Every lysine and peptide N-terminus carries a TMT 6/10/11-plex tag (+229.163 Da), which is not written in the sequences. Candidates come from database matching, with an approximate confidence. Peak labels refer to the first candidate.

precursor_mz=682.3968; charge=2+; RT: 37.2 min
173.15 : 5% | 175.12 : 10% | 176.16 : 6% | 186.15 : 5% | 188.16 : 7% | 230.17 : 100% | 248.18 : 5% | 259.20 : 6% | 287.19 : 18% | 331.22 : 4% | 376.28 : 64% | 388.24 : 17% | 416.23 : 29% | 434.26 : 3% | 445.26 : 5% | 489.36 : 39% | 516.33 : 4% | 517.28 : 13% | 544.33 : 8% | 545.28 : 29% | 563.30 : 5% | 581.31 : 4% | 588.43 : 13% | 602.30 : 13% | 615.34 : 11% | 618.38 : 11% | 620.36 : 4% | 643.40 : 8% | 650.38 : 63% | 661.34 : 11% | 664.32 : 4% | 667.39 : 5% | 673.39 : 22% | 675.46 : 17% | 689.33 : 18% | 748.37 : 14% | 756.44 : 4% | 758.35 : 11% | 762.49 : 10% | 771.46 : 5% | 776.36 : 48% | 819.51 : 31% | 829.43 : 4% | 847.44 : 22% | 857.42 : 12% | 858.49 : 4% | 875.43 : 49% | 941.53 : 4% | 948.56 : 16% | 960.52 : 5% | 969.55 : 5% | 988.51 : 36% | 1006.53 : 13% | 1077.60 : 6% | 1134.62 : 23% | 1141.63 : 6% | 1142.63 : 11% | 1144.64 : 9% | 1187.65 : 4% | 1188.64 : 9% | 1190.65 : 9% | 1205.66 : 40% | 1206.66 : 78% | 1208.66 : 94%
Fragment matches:
230.17 intact tag
259.20 a1
287.19 b1
376.28 y1
388.24 a2
416.23 b2
489.36 y2
517.28 a3
545.28 b3
588.43 y3
602.30 b4
661.34 a5
673.39 precursor-H2O 2+
675.46 y4
689.33 b5
748.37 a6
758.35 b6-H2O
762.49 y5
776.36 b6
819.51 y6
847.44 a7
857.42 b7-H2O
875.43 b7
948.56 y7
960.52 a8
988.51 b8
1077.60 y8
Top candidate: GEEGSSVLK
Reliability: confident, 99%
Chemical formula: C53[13C]8H104N12[15N]2O20; Theoretical neutral mass: 1362.7760 Da; Backbone bonds with an ion: 8 of 8; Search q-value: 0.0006; Neutral mass: 1362.779 Da; Order not shown by the fragments: none

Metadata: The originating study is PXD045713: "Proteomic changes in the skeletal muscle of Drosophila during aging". Organism: Drosophila melanogaster. Protease: trypsin. Instrument: Orbitrap Fusion, HCD.